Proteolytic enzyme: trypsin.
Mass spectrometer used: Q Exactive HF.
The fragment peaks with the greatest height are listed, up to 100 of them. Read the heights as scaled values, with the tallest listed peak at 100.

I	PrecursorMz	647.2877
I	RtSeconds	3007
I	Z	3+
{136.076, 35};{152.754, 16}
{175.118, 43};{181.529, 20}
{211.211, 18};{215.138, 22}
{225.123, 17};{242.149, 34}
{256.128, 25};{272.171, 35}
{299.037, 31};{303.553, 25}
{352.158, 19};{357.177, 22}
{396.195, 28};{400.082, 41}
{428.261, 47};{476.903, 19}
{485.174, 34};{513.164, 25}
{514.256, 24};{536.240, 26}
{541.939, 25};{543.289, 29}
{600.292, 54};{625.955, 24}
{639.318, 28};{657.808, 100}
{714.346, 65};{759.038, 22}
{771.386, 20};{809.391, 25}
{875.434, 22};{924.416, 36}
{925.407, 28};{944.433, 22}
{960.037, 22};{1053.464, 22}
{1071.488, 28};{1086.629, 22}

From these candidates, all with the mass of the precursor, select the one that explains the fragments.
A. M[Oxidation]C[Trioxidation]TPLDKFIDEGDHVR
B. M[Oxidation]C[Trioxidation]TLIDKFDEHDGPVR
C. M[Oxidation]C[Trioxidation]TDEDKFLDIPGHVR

B

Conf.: very likely
Annotation: y1 175.118, internal-TL 215.138, b2 299.037, y7-H2O++ 396.195, b3 400.082, y4 428.261, a4 485.174, b4 513.164, y9++ 536.240, y5 543.289, y10++ 600.292, p-CH4SO+++ 625.955, y11++ 657.808, y12++ 714.346, y7 809.391, y8 924.416, y9-H2O 1053.464, y9 1071.488